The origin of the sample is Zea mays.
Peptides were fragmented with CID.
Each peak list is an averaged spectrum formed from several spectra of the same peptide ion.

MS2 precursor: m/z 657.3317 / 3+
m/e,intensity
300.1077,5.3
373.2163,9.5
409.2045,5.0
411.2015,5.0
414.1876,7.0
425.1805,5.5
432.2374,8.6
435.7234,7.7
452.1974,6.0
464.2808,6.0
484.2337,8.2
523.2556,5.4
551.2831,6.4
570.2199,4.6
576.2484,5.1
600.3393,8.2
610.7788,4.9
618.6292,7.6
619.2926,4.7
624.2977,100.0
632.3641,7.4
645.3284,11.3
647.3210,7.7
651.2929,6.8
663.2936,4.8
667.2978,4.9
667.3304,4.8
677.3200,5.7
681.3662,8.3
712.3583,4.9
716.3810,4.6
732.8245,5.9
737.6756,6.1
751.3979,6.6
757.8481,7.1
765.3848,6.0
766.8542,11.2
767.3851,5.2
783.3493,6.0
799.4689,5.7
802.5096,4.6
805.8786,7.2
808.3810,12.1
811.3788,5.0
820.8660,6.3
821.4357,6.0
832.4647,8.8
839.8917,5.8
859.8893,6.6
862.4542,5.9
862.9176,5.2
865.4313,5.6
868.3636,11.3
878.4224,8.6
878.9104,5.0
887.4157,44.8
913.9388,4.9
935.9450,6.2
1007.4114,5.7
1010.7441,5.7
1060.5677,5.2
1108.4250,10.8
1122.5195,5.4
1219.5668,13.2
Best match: VPPDSALAPQWYHVFDK [0.90]
Mods: none; Calculated mass: 1968.9734 Da; Explained intensity: 41%; Bond coverage: 7 of 16; Order taken from the database: P3-D4, S5-A8, Q10-W11, H13-K17
Annotated peaks:
| m/z | ion |
|---|---|
| 624.2977 | y16+++ |
| 887.4157 | y15++ |
| 1219.5668 | y9 |
| 808.3810 | y6 |
| 645.3284 | y5 |
| 878.4224 | y15-H2O++ |
| 484.2337 | internal PDSAL |
| 751.3979 | b8 |
| 935.9450 | y16++ |
| 1122.5195 | y8 |
| 409.2045 | b4 |
| 878.9104 | y15-NH3++ |
| 811.3788 | internal PQWYHV |